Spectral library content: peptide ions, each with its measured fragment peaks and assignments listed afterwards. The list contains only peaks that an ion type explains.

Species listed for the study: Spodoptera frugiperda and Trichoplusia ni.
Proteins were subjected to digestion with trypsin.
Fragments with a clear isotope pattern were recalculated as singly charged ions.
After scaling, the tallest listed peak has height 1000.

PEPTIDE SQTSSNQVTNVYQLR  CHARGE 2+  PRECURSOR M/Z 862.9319
mz: 175.119, int: 161 (y1)
mz: 216.098, int: 378 (b2)
mz: 288.204, int: 116 (y2)
mz: 299.138, int: 37 (b3-H2O)
mz: 317.146, int: 115 (b3)
mz: 386.165, int: 35 (b4-H2O)
mz: 416.265, int: 123 (y3)
mz: 579.326, int: 292 (y4)
mz: 678.393, int: 107 (y5)
mz: 792.437, int: 236 (y6)
mz: 893.483, int: 1000 (y7)
mz: 992.554, int: 617 (y8)
mz: 1120.610, int: 397 (y9)
mz: 1234.657, int: 352 (y10)
mz: 1321.678, int: 413 (y11)
mz: 1391.695, int: 35 (y12-NH3)
mz: 1408.720, int: 451 (y12)
mz: 1509.760, int: 410 (y13)
Match confidence: near certain, 99%

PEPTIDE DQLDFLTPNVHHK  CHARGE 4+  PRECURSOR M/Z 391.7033
mz: 120.081, int: 512 (imm(F))
mz: 129.102, int: 130 (y1-H2O)
mz: 130.086, int: 36 (y1-NH3)
mz: 147.113, int: 108 (y1)
mz: 212.103, int: 137 (int. PN)
mz: 226.082, int: 37 (b2-H2O)
mz: 227.067, int: 130 (b2-NH3)
mz: 235.109, int: 164 (int. DF-CO)
mz: 244.093, int: 612 (b2)
mz: 247.130, int: 37 (int. HH-CO)
mz: 263.104, int: 54 (int. DF)
mz: 266.160, int: 188 (y2-H2O)
mz: 275.126, int: 91 (int. HH)
mz: 284.172, int: 237 (y2)
mz: 311.173, int: 50 (int. PNV)
mz: 340.150, int: 34 (b3-NH3)
mz: 351.179, int: 92 (int. NVH)
mz: 421.232, int: 141 (y3)
mz: 448.232, int: 99 (int. PNVH)
mz: 455.181, int: 90 (b4-NH3)
mz: 472.205, int: 230 (b4)
mz: 520.300, int: 136 (y4)
mz: 585.289, int: 33 (int. PNVHH)
mz: 617.321, int: 40 (y5-NH3)
mz: 619.276, int: 41 (b5)
mz: 634.345, int: 382 (y5)
mz: 731.396, int: 1000 (y6)
mz: 814.432, int: 132 (y7-H2O)
mz: 832.442, int: 182 (y7)
Match confidence: near certain, 99%

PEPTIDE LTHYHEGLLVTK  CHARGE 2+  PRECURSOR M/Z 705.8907
mz: 129.103, int: 174 (y1-H2O)
mz: 130.087, int: 114 (y1-NH3)
mz: 147.113, int: 197 (y1)
mz: 230.150, int: 123 (y2-H2O)
mz: 248.161, int: 595 (y2)
mz: 273.135, int: 110 (int. HY-CO)
mz: 301.129, int: 196 (int. HY)
mz: 334.188, int: 141 (b3-H2O)
mz: 347.230, int: 146 (y3)
mz: 352.198, int: 359 (b3)
mz: 419.697, int: 97 (b7²⁺)
mz: 437.215, int: 66 (int. HEGL)
mz: 487.269, int: 70 (a4)
mz: 515.262, int: 116 (b4)
mz: 630.419, int: 161 (y6)
mz: 652.321, int: 104 (b5)
mz: 696.883, int: 122 (parent-H2O²⁺)
mz: 759.464, int: 190 (y7)
mz: 781.367, int: 171 (b6)
mz: 838.384, int: 217 (b7)
mz: 896.522, int: 646 (y8)
mz: 923.475, int: 365 (a8)
mz: 951.469, int: 1000 (b8)
mz: 1036.566, int: 142 (a9)
mz: 1059.584, int: 503 (y9)
mz: 1064.555, int: 868 (b9)
mz: 1163.622, int: 324 (b10)
mz: 1196.644, int: 777 (y10)
mz: 1246.661, int: 77 (b11-H2O)
mz: 1410.779, int: 803 (parent)
Match confidence: near certain, 99%

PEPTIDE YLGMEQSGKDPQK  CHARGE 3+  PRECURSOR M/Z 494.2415
mz: 129.102, int: 124 (y1-H2O)
mz: 130.087, int: 46 (y1-NH3)
mz: 136.076, int: 1000 (imm(Y))
mz: 147.113, int: 131 (y1)
mz: 161.074, int: 109 (int. GM-CO)
mz: 189.069, int: 104 (int. GM)
mz: 226.119, int: 168 (int. PQ)
mz: 249.160, int: 667 (a2)
mz: 277.154, int: 77 (b2)
mz: 318.114, int: 52 (int. GME)
mz: 372.225, int: 654 (y3)
mz: 435.722, int: 45 (y8-NH3²⁺)
mz: 487.255, int: 55 (y4)
mz: 594.279, int: 46 (y11-NH3²⁺)
mz: 672.365, int: 120 (y6)
mz: 759.402, int: 317 (y7)
mz: 870.438, int: 105 (y8-NH3)
mz: 887.462, int: 117 (y8)
mz: 998.495, int: 73 (y9-H2O)
mz: 1016.500, int: 233 (y9)
mz: 1204.564, int: 542 (y11)
mz: 1317.645, int: 218 (y12)
Match confidence: near certain, 99%

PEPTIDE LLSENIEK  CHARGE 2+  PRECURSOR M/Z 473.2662
mz: 129.103, int: 17 (y1-H2O)
mz: 147.113, int: 25 (y1)
mz: 199.181, int: 451 (a2)
mz: 200.140, int: 19 (int. NI-CO)
mz: 217.082, int: 36 (int. SE)
mz: 227.176, int: 100 (b2)
mz: 228.135, int: 15 (int. NI)
mz: 244.094, int: 12 (int. EN)
mz: 258.145, int: 45 (y2-H2O)
mz: 276.156, int: 81 (y2)
mz: 331.125, int: 153 (int. SEN)
mz: 357.176, int: 18 (int. ENI)
mz: 389.240, int: 40 (y3)
mz: 444.209, int: 91 (int. LSEN)
mz: 464.259, int: 11 (parent-H2O²⁺)
mz: 486.258, int: 13 (y4-NH3)
mz: 503.283, int: 85 (y4)
mz: 557.298, int: 16 (b5)
mz: 614.313, int: 10 (y5-H2O)
mz: 632.326, int: 54 (y5)
mz: 701.352, int: 18 (y6-H2O)
mz: 702.333, int: 15 (y6-NH3)
mz: 719.358, int: 1000 (y6)
mz: 814.431, int: 68 (y7-H2O)
mz: 832.442, int: 299 (y7)
Match confidence: near certain, 99%

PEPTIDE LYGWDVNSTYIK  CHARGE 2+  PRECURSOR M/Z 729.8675
mz: 129.102, int: 41 (y1-H2O)
mz: 130.086, int: 19 (y1-NH3)
mz: 136.076, int: 564 (imm(Y))
mz: 147.113, int: 83 (y1)
mz: 159.092, int: 155 (imm(W))
mz: 216.113, int: 64 (int. GW-CO)
mz: 221.091, int: 19 (int. YG)
mz: 244.108, int: 56 (int. GW)
mz: 249.160, int: 652 (a2)
mz: 260.197, int: 51 (y2)
mz: 277.155, int: 165 (b2)
mz: 334.176, int: 96 (b3)
mz: 359.135, int: 73 (int. GWD)
mz: 423.262, int: 74 (y3)
mz: 522.202, int: 54 (int. YGWD)
mz: 524.309, int: 56 (y4)
mz: 611.341, int: 107 (y5)
mz: 725.383, int: 244 (y6)
mz: 824.452, int: 201 (y7)
mz: 939.478, int: 486 (y8)
mz: 1125.552, int: 192 (y9)
mz: 1182.579, int: 1000 (y10)
mz: 1345.648, int: 129 (y11)
Match confidence: near certain, 99%